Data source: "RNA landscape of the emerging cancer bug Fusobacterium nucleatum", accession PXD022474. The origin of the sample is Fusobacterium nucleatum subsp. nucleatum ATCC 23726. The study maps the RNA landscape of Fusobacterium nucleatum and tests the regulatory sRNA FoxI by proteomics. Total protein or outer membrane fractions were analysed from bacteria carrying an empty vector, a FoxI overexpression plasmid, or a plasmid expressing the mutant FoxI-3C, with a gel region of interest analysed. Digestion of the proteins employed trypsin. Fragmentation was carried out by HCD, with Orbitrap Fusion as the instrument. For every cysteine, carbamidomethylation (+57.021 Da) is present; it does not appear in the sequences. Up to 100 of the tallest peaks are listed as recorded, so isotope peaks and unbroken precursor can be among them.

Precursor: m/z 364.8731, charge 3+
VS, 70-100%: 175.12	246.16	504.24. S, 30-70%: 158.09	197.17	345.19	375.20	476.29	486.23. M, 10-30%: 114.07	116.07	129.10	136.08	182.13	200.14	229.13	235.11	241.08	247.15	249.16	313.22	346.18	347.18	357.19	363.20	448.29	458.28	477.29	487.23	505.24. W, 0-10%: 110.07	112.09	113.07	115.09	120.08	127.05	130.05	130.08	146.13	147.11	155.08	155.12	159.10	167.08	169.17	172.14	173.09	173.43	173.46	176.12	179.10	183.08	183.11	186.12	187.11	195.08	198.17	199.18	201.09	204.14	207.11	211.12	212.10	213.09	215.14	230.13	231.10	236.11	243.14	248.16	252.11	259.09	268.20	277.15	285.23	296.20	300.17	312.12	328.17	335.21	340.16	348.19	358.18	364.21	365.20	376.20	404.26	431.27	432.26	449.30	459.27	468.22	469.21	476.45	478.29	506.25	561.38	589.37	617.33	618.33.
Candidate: KAYLIEEAR
Match confidence: 0.99
Mods: none
Molecular formula: C49H81N13O15
Monoisotopic mass: 1091.5975 Da
Bonds covered: 7 of 8
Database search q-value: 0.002
From protein: Cell shape-determining protein MreB (ppx2, D5RB70)
Residues: 132-140
Protein's organism: Fusobacterium nucleatum
Order not fixed by the main ion series: K1-A2
Peak identities: [(112.09, "Imm-R-17"), (136.08, "Imm-Y"), (158.09, "y1-17"), (159.10, "y1-17+i"), (172.14, "a2"), (173.09, "int. EA-28"), (175.12, "y1"), (176.12, "y1+i"), (179.10, "y3-18^2"), (182.13, "b2-18"), (183.08, "int. EA-18"), (183.11, "b2-17"), (200.14, "b2"), (201.09, "int. EA"), (207.11, "int. AY-28"), (229.13, "y2-17"), (230.13, "y2-17+i"), (231.10, "int. EE-28"), (235.11, "int. AY"), (236.11, "int. AY+i"), (241.08, "int. EE-18"), (246.16, "y2"), (249.16, "int. YL-28"), (259.09, "int. EE"), (277.15, "int. YL"), (335.21, "a3"), (345.19, "b3-18"), (348.19, "int. AYL"), (357.19, "y3-18"), (363.20, "b3"), (364.21, "b3+i"), (375.20, "y3"), (376.20, "y3+i"), (448.29, "a4"), (449.30, "a4+i"), (458.28, "b4-18"), (476.29, "b4"), (477.29, "b4+i"), (478.29, "b4+2i"), (486.23, "y4-18"), (504.24, "y4"), (505.24, "y4+i"), (506.25, "y4+2i"), (561.38, "a5"), (589.37, "b5"), (617.33, "y5"), (618.33, "y5+i")]